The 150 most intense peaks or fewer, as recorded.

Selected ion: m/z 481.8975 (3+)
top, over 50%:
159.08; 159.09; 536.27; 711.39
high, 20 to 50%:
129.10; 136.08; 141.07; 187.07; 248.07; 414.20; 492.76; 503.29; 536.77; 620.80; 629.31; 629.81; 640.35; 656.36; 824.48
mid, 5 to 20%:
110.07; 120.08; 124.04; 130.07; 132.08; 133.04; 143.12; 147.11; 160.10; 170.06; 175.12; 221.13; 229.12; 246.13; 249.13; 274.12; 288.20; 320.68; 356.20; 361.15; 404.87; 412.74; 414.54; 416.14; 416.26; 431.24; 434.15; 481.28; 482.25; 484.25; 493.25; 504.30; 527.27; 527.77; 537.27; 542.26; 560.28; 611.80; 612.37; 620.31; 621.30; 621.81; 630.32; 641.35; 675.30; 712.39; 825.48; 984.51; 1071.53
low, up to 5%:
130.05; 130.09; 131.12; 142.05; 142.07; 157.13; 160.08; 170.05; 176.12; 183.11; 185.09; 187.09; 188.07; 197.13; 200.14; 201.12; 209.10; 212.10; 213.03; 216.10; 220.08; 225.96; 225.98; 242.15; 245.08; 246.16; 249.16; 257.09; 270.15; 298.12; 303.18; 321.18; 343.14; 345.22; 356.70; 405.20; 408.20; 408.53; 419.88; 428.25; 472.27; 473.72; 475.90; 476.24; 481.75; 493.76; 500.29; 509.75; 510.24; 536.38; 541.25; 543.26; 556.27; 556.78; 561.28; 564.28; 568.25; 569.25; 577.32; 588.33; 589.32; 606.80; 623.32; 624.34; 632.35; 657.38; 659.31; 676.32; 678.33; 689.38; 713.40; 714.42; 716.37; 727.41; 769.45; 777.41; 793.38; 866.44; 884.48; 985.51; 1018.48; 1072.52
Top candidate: GEWSC[Carbamidomethyl]IAHSQLR [0.99]
Mass error: -1.3 ppm | Observed mass: 1442.671 Da | Stretches of unproven order: G1-E2
Peaks accounted for: 110.07 [H immonium], 133.04 [C(cam) immonium], 159.08 [a2], 159.09 [W immonium], 160.08 [a2 isotope], 160.10 [W immonium isotope], 175.12 [y1], 176.12 [y1 isotope], 187.07 [b2], 188.07 [b2 isotope], 209.10 [AH internal], 216.10 [SQ internal], 220.08 [SC[Carbamidomethyl]-CO internal], 242.15 [QL internal], 246.13 [C[Carbamidomethyl]I-CO internal], 248.07 [SC[Carbamidomethyl] internal], 274.12 [C[Carbamidomethyl]I internal], 288.20 [y2], 320.68 [y5^2], 321.18 [y5^2 isotope], 343.14 [SC[Carbamidomethyl]I-H2O internal], 356.20 [y6^2], 356.70 [y6^2 isotope], 361.15 [SC[Carbamidomethyl]I internal], 412.74 [y7^2], 416.14 [WSC[Carbamidomethyl]-H2O internal], 416.26 [y3], 419.88 [y10^3], 434.15 [WSC[Carbamidomethyl] internal], 475.90 [precursor-H2O^3], 484.25 [y8-NH3^2], 492.76 [y8^2], 493.25 [y8^2 isotope], 493.76 [y8^2 2nd isotope], 503.29 [y4], 504.30 [y4 isotope], 527.27 [y9-H2O^2], 527.77 [y9-NH3^2], 536.27 [y9^2], 536.77 [y9^2 isotope], 537.27 [y9^2 2nd isotope], 620.31 [y10-H2O^2], 620.80 [y10-NH3^2], 621.30 [y10-NH3^2 isotope], 621.81 [y10-NH3^2 2nd isotope], 623.32 [y5-NH3], 629.31 [y10^2], 629.81 [y10^2 isotope], 630.32 [y10^2 2nd isotope], 640.35 [y5], 641.35 [y5 isotope], 711.39 [y6], 712.39 [y6 isotope], 824.48 [y7], 825.48 [y7 isotope], 984.51 [y8], 985.51 [y8 isotope], 1071.53 [y9]

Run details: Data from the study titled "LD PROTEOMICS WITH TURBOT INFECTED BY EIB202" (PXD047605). Derived from Scophthalmus maximus. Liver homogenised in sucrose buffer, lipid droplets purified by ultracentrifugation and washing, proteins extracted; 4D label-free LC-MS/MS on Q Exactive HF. Digestion was done with trypsin. Peptides were fragmented with HCD and the spectra were recorded on Q Exactive HF.